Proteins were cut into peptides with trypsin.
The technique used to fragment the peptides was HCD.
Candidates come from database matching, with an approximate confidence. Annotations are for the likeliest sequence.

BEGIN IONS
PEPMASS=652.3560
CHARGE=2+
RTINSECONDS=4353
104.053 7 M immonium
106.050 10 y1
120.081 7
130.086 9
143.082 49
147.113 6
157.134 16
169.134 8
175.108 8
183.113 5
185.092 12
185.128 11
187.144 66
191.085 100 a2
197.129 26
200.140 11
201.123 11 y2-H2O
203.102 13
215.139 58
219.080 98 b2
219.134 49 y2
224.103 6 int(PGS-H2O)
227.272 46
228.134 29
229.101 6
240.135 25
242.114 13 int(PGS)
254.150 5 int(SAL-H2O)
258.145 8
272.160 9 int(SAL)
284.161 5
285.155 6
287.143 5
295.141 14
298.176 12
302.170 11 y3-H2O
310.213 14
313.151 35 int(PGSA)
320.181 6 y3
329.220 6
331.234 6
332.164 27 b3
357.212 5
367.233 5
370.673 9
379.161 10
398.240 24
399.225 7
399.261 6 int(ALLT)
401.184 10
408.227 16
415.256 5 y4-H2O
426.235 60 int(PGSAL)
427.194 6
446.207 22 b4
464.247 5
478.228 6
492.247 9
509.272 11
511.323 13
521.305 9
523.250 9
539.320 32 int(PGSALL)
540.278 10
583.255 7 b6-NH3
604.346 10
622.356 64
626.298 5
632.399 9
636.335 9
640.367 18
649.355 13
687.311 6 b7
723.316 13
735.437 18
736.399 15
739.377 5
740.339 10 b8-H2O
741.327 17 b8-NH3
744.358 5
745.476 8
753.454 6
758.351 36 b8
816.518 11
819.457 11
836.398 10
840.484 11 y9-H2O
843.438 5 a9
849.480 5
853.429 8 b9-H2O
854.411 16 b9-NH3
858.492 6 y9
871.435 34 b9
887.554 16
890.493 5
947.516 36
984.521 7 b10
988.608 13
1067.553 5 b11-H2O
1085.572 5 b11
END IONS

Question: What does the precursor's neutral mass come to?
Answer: Using (m/z − 1.00728) × 2, the mass is 1302.697 Da.

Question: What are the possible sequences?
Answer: SMLNPGSALLTLS
Assignment confidence: fairly high

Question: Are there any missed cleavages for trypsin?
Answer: Missed sites: 0.

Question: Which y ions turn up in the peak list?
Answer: y1, y2, y3 and y9.

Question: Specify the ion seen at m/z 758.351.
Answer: m/z: 758.351 | Ion: b8 | Description: the first 8 residues (SMLNPGSA), charge 1+